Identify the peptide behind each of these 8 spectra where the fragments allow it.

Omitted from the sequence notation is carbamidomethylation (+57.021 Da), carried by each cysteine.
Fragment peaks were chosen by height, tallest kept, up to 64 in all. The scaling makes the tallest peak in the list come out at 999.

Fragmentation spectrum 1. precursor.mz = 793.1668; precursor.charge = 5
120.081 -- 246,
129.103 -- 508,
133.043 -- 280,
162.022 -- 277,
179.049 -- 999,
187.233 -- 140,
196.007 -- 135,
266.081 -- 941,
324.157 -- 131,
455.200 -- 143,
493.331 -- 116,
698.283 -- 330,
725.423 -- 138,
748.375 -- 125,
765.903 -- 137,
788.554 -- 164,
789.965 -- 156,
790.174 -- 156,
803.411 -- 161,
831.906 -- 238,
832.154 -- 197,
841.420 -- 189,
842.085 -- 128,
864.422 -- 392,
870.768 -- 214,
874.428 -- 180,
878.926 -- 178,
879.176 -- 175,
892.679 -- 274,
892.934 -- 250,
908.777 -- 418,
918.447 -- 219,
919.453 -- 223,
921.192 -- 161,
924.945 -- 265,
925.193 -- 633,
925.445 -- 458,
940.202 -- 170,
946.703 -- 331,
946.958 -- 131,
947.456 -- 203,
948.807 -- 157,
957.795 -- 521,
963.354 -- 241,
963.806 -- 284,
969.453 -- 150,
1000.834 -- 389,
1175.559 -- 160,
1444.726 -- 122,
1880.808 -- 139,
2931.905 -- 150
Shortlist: {"DLRSEFVAEQLKNHTRYGYVDSDFKPPEMGGESC": 0.90}
Formula: C171H257N47O58S2
From protein: Zinc finger protein Xfin-like (LOC113502147, A0A7E5WG01)
Precursor neutral mass: 3960.798 Da
Stretches of unproven order: D1-F6, V7-Q10, L11-N13, H14-D21, S22-D23, P26-E32
Identified fragments: 120.081 = immonium F | 133.043 = immonium C(cam) | 179.049 = y1 | 266.081 = y2 | 324.157 = internal PPE | 455.200 = internal PPEM | 748.375 = b6 | 765.903 = b13²⁺ | 841.420 = b21³⁺ | 908.777 = b23³⁺ | 957.795 = b24³⁺ | 963.354 = y9 | 1175.559 = b10

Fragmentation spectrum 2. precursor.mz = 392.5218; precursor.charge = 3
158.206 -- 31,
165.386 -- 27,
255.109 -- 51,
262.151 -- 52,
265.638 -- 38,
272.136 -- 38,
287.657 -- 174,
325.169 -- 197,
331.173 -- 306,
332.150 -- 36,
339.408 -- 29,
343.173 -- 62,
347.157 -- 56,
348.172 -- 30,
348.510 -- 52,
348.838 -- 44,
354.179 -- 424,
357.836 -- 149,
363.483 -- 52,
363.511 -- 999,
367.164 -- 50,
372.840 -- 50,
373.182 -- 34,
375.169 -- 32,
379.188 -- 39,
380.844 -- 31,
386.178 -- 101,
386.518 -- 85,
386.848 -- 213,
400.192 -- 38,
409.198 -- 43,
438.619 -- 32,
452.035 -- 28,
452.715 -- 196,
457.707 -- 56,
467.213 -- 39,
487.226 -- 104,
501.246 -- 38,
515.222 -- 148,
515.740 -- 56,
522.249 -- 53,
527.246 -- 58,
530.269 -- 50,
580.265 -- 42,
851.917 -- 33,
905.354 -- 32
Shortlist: {"DRNENRERS": 0.80}
Precursor neutral mass: 1174.544 Da
Identified fragments: 255.109 = b2-NH3 | 262.151 = y2 | 265.638 = y4-NH3²⁺ | 272.136 = b2 | 331.173 = y5²⁺ | 354.179 = y8³⁺ | 373.182 = y3-H2O | 386.178 = b3 | 386.518 = prec-H2O³⁺ | 386.848 = prec-NH3³⁺ | 400.192 = internal RNE | 452.715 = y7²⁺ | 457.707 = b7²⁺ | 487.226 = a4 | 515.222 = b4 | 522.249 = y8-NH3²⁺ | 527.246 = b8-NH3²⁺ | 530.269 = y4-NH3

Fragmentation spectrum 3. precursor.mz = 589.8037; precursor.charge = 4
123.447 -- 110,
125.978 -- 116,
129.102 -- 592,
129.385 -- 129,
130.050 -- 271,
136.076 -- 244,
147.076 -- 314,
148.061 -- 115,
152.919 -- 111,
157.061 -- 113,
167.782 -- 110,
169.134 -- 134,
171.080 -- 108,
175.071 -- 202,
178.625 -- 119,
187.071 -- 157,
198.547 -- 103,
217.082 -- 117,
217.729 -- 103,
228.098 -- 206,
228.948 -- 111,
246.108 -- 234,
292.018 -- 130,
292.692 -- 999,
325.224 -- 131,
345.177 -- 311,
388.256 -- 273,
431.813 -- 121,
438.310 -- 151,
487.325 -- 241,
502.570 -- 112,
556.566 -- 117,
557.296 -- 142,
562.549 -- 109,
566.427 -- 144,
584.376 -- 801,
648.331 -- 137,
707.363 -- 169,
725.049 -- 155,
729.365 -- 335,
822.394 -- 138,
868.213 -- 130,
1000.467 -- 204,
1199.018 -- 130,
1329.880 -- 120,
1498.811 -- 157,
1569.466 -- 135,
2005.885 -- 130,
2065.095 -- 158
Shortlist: no confident match
Precursor neutral mass: 2355.186 Da

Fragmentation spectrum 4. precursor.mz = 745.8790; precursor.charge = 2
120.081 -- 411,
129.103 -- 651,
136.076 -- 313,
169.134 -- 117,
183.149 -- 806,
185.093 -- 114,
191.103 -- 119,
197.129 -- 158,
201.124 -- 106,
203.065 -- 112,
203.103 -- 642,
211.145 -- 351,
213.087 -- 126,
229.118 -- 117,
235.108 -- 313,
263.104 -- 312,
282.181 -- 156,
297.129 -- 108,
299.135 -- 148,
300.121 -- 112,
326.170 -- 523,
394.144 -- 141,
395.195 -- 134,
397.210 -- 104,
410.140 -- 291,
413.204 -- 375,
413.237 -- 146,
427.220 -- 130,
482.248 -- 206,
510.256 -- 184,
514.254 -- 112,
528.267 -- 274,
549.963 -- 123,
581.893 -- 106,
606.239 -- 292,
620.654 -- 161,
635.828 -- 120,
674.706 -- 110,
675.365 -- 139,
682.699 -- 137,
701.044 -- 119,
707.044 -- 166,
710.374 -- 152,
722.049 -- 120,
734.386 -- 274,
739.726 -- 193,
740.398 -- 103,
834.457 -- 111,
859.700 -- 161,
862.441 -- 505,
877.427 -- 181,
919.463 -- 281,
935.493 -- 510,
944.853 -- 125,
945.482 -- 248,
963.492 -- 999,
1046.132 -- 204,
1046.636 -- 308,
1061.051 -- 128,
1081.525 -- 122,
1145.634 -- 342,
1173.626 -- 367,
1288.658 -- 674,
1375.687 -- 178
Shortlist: {"DTRFTLQTPIDSP": 0.98}
Formula: C65H103N17O23
From protein: Ribosomal protein S6 kinase (LOC113504422, A0A7E5WP50)
Precursor neutral mass: 1489.743 Da
Stretches of unproven order: D1-L6, P9-I10
Identified fragments: 120.081 = immonium F | 185.093 = y2-H2O | 203.103 = y2 | 300.121 = y3-H2O | 326.170 = internal PID | 413.204 = y4-H2O | 427.220 = internal TPID | 482.248 = b8²⁺ | 510.256 = y5-H2O | 528.267 = y5 | 635.828 = b11-H2O²⁺ | 734.386 = b6 | 862.441 = b7 | 935.493 = a8 | 945.482 = b8-H2O | 963.492 = b8 | 1145.634 = a10 | 1173.626 = b10 | 1288.658 = b11 | 1375.687 = b12

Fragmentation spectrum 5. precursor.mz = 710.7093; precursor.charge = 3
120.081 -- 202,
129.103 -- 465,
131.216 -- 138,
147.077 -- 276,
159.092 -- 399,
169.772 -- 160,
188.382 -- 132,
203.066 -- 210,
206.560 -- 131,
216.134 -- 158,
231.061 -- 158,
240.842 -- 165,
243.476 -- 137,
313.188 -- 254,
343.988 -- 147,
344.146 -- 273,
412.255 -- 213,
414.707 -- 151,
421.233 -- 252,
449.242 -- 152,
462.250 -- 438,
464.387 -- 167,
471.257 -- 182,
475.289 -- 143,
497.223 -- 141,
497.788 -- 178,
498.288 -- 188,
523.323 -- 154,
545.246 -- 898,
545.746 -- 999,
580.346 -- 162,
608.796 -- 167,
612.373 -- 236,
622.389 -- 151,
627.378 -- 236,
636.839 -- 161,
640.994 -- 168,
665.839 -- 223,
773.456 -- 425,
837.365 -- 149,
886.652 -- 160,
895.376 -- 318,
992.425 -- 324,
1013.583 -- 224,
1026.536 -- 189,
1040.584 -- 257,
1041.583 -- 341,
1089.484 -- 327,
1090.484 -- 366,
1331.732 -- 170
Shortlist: {"DDLEKEKAEWIGIQSKLQ": 0.90}
Formula: C94H152N24O32
From protein: Protein lava lamp-like (LOC113508037, A0A7E5X0V2)
Precursor neutral mass: 2129.106 Da
Stretches of unproven order: E4-I11, G12-Q14, S15-L17
Identified fragments: 147.077 = y1 | 159.092 = immonium W | 203.066 = a2 | 231.061 = b2 | 344.146 = b3 | 475.289 = y4 | 773.456 = y7

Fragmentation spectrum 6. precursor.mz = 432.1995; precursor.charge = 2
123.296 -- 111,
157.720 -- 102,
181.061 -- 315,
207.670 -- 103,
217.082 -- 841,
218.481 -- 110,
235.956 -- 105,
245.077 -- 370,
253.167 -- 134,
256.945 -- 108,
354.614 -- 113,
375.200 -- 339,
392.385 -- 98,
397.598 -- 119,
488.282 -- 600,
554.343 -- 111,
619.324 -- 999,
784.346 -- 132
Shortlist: {"DEMIREA": 0.75}
Precursor neutral mass: 862.384 Da
Identified fragments: 217.082 = a2 | 245.077 = b2 | 375.200 = y3 | 488.282 = y4 | 619.324 = y5

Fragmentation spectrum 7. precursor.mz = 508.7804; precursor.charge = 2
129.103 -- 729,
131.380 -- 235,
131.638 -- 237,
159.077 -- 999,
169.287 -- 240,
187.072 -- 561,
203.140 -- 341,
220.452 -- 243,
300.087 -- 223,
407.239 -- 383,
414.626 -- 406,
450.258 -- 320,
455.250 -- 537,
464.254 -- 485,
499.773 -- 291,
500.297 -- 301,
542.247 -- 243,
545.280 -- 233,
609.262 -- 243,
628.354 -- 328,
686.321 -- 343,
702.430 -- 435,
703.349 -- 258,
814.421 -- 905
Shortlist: {"DAQNRTKLA": 0.85}
Formula: C41H73N15O15
From protein: Heat shock protein 83 (LOC113496266, A0A7E5VSK5)
Precursor neutral mass: 1015.546 Da
Stretches of unproven order: D1-A2, N4-T6
Identified fragments: 159.077 = a2 | 187.072 = b2 | 203.140 = y2 | 407.239 = y7-NH3²⁺ | 455.250 = b8-H2O²⁺ | 464.254 = b8²⁺ | 499.773 = prec-H2O²⁺ | 500.297 = internal NRTK | 686.321 = b6 | 702.430 = y6 | 814.421 = b7

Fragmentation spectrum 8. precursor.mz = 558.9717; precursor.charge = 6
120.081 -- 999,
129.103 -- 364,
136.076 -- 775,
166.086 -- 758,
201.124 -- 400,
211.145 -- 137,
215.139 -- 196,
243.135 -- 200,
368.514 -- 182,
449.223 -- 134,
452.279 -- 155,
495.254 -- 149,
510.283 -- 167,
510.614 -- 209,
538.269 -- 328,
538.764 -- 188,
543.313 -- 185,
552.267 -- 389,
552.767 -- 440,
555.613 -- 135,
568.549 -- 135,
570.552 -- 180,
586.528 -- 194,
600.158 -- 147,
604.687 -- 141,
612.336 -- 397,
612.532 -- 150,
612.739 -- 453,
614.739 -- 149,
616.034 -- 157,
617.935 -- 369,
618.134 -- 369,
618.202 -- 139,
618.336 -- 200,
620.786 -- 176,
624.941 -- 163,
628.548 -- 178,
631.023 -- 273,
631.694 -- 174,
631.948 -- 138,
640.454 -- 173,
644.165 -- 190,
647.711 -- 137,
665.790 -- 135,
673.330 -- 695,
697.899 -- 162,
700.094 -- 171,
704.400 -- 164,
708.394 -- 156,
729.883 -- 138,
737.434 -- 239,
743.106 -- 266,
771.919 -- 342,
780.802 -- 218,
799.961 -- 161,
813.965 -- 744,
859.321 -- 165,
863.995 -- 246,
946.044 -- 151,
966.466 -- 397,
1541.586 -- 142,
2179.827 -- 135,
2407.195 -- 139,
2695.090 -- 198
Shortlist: {"DLHRESIDHLEIPSSRPGQPPLKRVPEVF": 0.60}
Precursor neutral mass: 3347.787 Da
Identified fragments: 120.081 = immonium F | 166.086 = y1 | 201.124 = a2 | 368.514 = b9³⁺ | 449.223 = b11³⁺ | 552.267 = b9²⁺ | 552.767 = b9²⁺ isotope | 631.023 = y17³⁺ | 673.330 = b11²⁺ | 946.044 = y17²⁺ | 966.466 = b8

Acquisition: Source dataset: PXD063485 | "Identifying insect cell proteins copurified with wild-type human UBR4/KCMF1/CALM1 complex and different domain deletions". Sample organism: Trichoplusia ni. Conditions of this sample: strain: High Five cells; material: purified recombinant human UBR4/KCMF1/CALM1 complex with copurified insect proteins; extract: HisTrap affinity and size-exclusion purification. Digestion: Asp-N. The fragmentation method was HCD, and the measurements were made on Orbitrap Exploris 480.